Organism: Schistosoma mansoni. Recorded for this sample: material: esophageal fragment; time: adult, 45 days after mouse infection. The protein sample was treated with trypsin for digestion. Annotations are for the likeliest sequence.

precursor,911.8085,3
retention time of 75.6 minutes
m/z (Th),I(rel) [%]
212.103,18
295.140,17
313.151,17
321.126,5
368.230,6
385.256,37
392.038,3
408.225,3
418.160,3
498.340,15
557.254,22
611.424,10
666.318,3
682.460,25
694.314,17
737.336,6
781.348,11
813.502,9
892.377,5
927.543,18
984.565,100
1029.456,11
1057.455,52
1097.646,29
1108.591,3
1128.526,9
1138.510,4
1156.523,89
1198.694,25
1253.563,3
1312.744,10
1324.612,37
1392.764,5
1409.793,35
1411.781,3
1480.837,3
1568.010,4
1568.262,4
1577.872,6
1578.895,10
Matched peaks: 385.26 = y3; 498.34 = y4; 611.42 = y5; 682.46 = y6; 813.50 = y7; 927.54 = y8; 984.57 = y9; 1097.65 = y10; 1198.69 = y11; 1312.74 = y12; 1409.79 = y13; 1480.84 = y14; 1577.87 = y15; 321.13 = b2; 557.25 = b4; 694.31 = b5; 781.35 = b6; 1057.46 = b8; 1156.52 = b9; 1324.61 = b11; 368.23 = y3-NH3; 1392.76 = y13-NH3; 892.38 = b7-H2O; 1138.51 = b9-H2O; 666.32 = a5; 1029.46 = a8; 1128.53 = a9; 212.10 = PN internal; 295.14 = PNT-H2O internal; 313.15 = PNT internal
Proposed peptides:
#1 [+42.0106]-MFVHHSEFVPAPNTIGNMALLPLR	high
PTMs: acetylation on the N-terminus | Formula: C125H193N33O32S2 | Calculated mass: 2732.3931 Da | Precursor error: +3.9 ppm | Bond coverage: 18 of 23 | Protein match: Actin-related protein 2/3 complex subunit 3 (G4VSI1) | Location: 1-24 | Neutral mass: 2732.404 Da | Order taken from the database: M1-F2, V3-H4, E7-F8, P22-R24